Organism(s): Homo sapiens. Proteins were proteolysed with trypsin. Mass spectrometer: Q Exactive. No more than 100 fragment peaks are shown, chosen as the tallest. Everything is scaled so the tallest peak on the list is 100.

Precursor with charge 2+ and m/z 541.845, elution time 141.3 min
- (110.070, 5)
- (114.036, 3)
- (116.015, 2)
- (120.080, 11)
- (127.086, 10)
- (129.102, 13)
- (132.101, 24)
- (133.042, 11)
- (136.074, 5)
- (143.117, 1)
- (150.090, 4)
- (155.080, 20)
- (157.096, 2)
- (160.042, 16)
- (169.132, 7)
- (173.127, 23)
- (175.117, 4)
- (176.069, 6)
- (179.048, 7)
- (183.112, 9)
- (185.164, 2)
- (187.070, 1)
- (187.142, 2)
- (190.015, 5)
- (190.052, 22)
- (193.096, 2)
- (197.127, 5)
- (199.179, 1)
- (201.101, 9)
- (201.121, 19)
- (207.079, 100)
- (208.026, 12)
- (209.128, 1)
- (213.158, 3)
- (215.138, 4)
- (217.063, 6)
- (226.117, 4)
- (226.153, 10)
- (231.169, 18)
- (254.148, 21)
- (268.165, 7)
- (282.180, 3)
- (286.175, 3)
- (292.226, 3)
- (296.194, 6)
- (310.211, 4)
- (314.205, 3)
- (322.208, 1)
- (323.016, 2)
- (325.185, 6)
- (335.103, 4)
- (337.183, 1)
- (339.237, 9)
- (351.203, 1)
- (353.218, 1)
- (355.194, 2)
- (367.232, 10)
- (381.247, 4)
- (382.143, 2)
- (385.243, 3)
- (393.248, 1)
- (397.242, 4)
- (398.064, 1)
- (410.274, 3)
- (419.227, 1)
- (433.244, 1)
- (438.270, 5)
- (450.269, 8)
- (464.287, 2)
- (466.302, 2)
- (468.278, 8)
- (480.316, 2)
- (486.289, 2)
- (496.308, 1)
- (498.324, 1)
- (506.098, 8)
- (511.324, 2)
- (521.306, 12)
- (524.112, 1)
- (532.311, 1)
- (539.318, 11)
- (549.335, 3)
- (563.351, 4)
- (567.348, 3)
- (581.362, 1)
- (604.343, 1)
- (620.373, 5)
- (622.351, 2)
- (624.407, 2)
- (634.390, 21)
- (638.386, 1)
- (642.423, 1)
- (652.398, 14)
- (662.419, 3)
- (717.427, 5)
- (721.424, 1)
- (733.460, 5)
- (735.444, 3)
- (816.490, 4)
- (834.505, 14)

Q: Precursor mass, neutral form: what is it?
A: 1081.675 Da, where the mass equals 2 times (m/z − 1.00728).

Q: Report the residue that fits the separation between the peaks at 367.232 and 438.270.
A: The peaks are 71.038 apart, matching alanine (A) with residue mass 71.037.

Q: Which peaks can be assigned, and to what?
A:
ion	m/z
y1	132.101
y2	231.169
b2	155.080
b3	254.148
b4	367.232
b5	438.270
b6	539.318
b7	652.398
y2-H2O	213.158
y3-H2O	314.205
b6-H2O	521.306
b7-H2O	634.390
b8-H2O	733.460
b9-H2O	834.505
a2	127.086
a3	226.153
a4	339.237
a5	410.274
a6	511.324
a7	624.407
int(IAT-H2O)	268.165
int(IAT)	286.175
int(PVI)	310.211
int(PVIA)	381.247
int(VIAT)	385.243

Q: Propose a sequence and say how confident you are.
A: GPVIATIVTVL
Estimated confidence: 0.99

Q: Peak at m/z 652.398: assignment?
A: Ion b7 is the peak at m/z 652.398: the first 7 residues (GPVIATI), charge 1+.

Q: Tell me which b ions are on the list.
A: b2, b3, b4, b5, b6 and b7.

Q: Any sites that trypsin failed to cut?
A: Missed sites: 0.

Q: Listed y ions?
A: y1 and y2.